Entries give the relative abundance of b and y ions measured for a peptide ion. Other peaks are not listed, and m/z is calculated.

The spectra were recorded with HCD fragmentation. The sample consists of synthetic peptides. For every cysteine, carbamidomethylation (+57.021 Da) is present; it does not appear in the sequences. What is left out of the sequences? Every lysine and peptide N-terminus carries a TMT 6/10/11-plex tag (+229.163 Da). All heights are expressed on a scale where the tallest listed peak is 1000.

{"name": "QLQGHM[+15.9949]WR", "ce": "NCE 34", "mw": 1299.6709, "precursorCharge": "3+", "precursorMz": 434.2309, "mz": [175.119,323.150,351.661,358.229,361.198,397.230,470.747,471.313,508.234,599.371,645.293,656.393,702.314,830.373], "intensity": [341,177,94,1000,353,318,59,812,259,412,82,612,153,24], "annotation": ["y1","y4++","y5++","b1","y2","b5++","b6++","b2","y3","b3","y4","b4","y5","y6"]}

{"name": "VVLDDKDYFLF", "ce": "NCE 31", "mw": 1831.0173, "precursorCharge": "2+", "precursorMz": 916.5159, "mz": [279.170,329.239,428.307,541.391,564.855,622.369,656.418,703.900,771.445,777.434,833.976,1061.587,1128.703,1176.614,1243.730,1291.641,1404.725,1406.793,1503.793], "intensity": [20,250,200,90,60,890,260,430,290,1000,860,250,10,240,30,130,180,20,250], "annotation": ["y2","b1","b2","b3","b6++","b7++","b4","b8++","b5","b9++","b10++","y6","b6","y7","b7","y8","y9","b8","y10"]}

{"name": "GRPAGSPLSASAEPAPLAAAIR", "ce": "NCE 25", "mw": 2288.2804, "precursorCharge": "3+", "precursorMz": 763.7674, "mz": [440.274,562.325,605.841,641.359,705.881,711.451,754.407,789.925,879.541,1008.584,1410.754], "intensity": [105,105,158,158,1000,105,53,105,526,105,53], "annotation": ["y9++","b10++","b11++","b12++","b13++","y7","b14++","b15++","y9","y10","b13"]}

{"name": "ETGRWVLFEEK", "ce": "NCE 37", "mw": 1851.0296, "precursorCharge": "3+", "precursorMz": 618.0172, "mz": [337.195,359.213,376.276,430.235,460.260,479.769,505.318,517.282,536.311,609.845,634.361,673.383,674.367,696.896,738.888,747.419,781.429,894.513,958.531,993.582,1071.615,1179.661,1218.683,1347.726,1476.768], "intensity": [700,250,550,90,80,250,720,90,230,210,740,70,370,60,210,380,1000,620,80,180,60,190,70,110,80], "annotation": ["b4++","b1","y1","b5++","b2","b6++","y2","b3","b7++","b8++","y3","b4","b9++","y9++","b10++","y10++","y4","y5","b6","y6","b7","y7","b8","b9","b10"]}

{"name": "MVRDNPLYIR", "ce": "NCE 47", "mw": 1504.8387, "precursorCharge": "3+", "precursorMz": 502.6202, "mz": [175.119,288.203,308.694,361.211,366.207,423.229,451.266,460.279,471.755,528.297,564.350,616.380,661.403,666.371,731.407,775.446,845.450,890.473], "intensity": [1000,150,100,480,340,690,340,270,290,150,190,30,240,20,70,100,40,50], "annotation": ["y1","y2","b3++","b1","b4++","b5++","y3","b2","b6++","b7++","y4","b3","y5","b9++","b4","y6","b5","y7"]}

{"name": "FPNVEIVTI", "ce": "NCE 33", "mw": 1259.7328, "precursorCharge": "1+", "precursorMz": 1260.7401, "mz": [233.150,377.239,474.291,588.334,687.403,816.445,884.509,929.529,1028.598,1129.646], "intensity": [10,730,40,250,280,1000,70,630,420,120], "annotation": ["y2","b1","b2","b3","b4","b5","y8","b6","b7","b8"]}

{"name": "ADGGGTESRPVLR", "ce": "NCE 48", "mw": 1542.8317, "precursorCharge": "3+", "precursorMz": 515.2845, "mz": [175.119,242.666,288.203,301.207,320.716,364.232,387.271,416.234,428.754,473.256,484.324,530.277,530.765,564.810,579.291,587.299,622.323,628.825,688.346,817.389,904.421], "intensity": [1000,80,170,180,30,240,140,480,30,350,880,360,80,210,30,410,30,30,140,90,50], "annotation": ["y1","y4++","y2","b1","y5++","y6++","y3","b2","y7++","b3","y4","b4","b9++","y11++","b10++","b5","y12++","b11++","b6","b7","b8"]}

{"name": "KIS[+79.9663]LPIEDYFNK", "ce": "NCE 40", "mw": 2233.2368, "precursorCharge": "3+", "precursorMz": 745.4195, "mz": [294.218,350.760,376.276,490.319,579.306,587.428,595.869,637.387,700.512,717.904,800.450,915.477,1044.520,1157.604,1254.657], "intensity": [420,340,990,1000,50,300,50,680,170,470,550,370,310,80,300], "annotation": ["b1++","b2++","y1","y2","y7++","b1","b6++","y3","b2","b8++","y4","y5","y6","y7","y8"]}

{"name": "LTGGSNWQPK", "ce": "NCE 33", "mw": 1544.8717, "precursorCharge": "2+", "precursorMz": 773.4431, "mz": [343.254,376.276,444.302,473.328,501.323,558.345,601.387,645.377,759.420,945.499,1045.563,1073.558,1102.584,1203.632], "intensity": [200,120,50,1000,40,20,40,40,220,150,150,470,80,130], "annotation": ["b1","y1","b2","y2","b3","b4","y3","b5","b6","b7","y7","b8","y8","y9"]}

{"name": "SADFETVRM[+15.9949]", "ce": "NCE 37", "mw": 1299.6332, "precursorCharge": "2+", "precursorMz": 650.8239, "mz": [166.053,317.202,388.239,503.266,568.301,650.335,779.377,798.381,880.425,979.493], "intensity": [140,120,90,1000,230,430,790,50,690,390], "annotation": ["y1","b1","b2","b3","b8++","b4","b5","y6","b6","b7"]}

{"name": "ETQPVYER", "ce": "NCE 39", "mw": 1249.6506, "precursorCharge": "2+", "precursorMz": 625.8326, "mz": [175.119,304.162,359.213,460.260,467.225,588.319,663.346,685.372,784.440,791.405,892.452,947.504,1076.546], "intensity": [1000,45,318,182,45,864,227,45,318,45,227,91,136], "annotation": ["y1","y2","b1","b2","y3","b3","y5","b4","b5","y6","y7","b6","b7"]}

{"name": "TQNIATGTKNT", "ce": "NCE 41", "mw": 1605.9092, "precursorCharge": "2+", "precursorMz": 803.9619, "mz": [331.218,459.276,573.319,591.366,686.403,687.411,692.414,744.433,749.435,757.441,850.483,858.488,915.510,921.520,1016.557,1034.604,1148.647,1276.706], "intensity": [350,410,1000,190,580,240,120,90,350,530,370,240,150,460,120,140,100,100], "annotation": ["b1","b2","b3","y3","b4","b9++","y4","b10++","y5","b5","y6","b6","b7","y7","b8","y8","y9","y10"]}

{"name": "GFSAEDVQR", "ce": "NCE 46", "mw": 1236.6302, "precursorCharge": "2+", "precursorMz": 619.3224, "mz": [175.119,287.192,303.178,402.246,434.260,517.273,521.292,592.329,646.315,717.353,721.372,804.385,836.399,935.467,951.453], "intensity": [1000,340,140,710,260,130,410,340,20,30,200,40,530,10,10], "annotation": ["y1","b1","y2","y3","b2","y4","b3","b4","y5","y6","b5","y7","b6","b7","y8"]}

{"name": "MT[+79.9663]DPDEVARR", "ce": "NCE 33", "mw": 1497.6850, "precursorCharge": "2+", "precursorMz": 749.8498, "mz": [175.119,361.211,501.326,630.368,657.252,842.448,869.331,957.475], "intensity": [910,160,90,340,730,1000,110,60], "annotation": ["y1","b1","y4","y5","b3","y7","b5","y8"]}